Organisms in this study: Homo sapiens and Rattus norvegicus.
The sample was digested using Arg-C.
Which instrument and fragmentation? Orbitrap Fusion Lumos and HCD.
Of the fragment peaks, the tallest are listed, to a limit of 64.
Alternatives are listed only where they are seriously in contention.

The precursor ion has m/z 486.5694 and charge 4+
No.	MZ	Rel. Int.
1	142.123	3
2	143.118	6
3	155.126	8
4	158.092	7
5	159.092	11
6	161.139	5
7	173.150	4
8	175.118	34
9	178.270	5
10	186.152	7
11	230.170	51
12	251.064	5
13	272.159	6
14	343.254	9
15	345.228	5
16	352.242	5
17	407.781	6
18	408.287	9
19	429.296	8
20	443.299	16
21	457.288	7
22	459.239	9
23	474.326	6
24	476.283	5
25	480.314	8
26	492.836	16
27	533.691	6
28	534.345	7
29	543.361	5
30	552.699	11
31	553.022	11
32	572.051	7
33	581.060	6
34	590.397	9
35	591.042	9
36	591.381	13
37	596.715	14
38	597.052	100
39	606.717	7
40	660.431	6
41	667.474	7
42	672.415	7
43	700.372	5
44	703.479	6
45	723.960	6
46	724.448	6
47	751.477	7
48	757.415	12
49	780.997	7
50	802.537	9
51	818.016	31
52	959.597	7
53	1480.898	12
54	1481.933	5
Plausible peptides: {"[TMT6plex]-LNK[TMT6plex]AVWAK[TMT6plex]GIR": "high, 98%"}
Modifications: a TMT 6/10/11-plex tag on the N-terminus, a TMT 6/10/11-plex tag on K3 and a TMT 6/10/11-plex tag on K8; Elemental formula: C82[13C]12H158N21[15N]3O19; Error: +1.9 ppm; Bond coverage: 7 of 10; Neutral mass: 1942.248 Da
Explained peaks:
y1-NH3 158.092
W immonium 159.092
y1 175.118
cleaved tag 230.170
b1 343.254
y3 345.228
b3(2+) 407.781
a2 429.296
b4(2+) 443.299
b5(2+) 492.836
b8(3+) 533.691
y10(3+) 534.345
b9(3+) 552.699
b10(3+) 590.397
y6 959.597